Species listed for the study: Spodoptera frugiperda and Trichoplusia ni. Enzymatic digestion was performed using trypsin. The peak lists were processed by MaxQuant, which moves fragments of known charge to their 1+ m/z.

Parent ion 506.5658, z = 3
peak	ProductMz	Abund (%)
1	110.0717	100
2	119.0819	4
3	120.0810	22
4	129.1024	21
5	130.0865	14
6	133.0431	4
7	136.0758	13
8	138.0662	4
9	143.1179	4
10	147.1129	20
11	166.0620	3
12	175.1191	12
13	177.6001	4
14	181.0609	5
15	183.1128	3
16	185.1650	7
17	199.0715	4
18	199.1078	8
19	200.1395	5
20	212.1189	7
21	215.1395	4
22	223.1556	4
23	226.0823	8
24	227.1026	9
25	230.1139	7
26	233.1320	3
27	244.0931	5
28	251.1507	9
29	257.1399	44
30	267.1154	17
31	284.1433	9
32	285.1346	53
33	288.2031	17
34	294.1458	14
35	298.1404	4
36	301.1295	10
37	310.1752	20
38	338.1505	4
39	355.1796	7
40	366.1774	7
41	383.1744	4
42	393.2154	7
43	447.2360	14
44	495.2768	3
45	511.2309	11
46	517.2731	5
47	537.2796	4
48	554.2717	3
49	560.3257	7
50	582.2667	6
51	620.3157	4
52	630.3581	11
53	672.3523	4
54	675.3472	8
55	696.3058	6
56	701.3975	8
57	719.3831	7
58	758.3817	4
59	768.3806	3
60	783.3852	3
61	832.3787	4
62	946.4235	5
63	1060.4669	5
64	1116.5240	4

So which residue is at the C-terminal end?
Lysine, K.

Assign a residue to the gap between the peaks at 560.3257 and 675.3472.
Spacing 115.0215 -> aspartate (D), residue mass 115.0269.

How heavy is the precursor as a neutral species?
It comes to 1516.676 Da, via (m/z − 1.00728) × 3.

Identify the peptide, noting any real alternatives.
- HFPEANM(ox)DIHYK (prob. 0.99)

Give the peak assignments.
* 147.1129 = y1
* 310.1752 = y2
* 447.2360 = y3
* 560.3257 = y4
* 675.3472 = y5
* 285.1346 = b2
* 511.2309 = b4
* 582.2667 = b5
* 696.3058 = b6
* 129.1024 = y1-H2O
* 130.0865 = y1-NH3
* 758.3817 = y6-CH4SO
* 257.1399 = a2
* 554.2717 = a5
* 199.1078 = PE-CO internal
* 223.1556 = IH-CO internal
* 227.1026 = PE internal
* 251.1507 = IH internal
* 298.1404 = PEA internal
* 301.1295 = HY internal
* 366.1774 = DIH internal
* 110.0717 = imm. H
* 120.0810 = imm. F
* 136.0758 = imm. Y

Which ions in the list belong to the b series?
b2, b4, b5 and b6.

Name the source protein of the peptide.
SFRICE_020830 (SFRICE_020830, A0A2H1VMP4, Spodoptera frugiperda), residues 304 to 315; the same sequence is also encoded elsewhere (other genes: 1).

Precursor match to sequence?
m/z calculated: 506.5662. Resulting error: -0.9 ppm.

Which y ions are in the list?
y1, y2, y3, y4 and y5.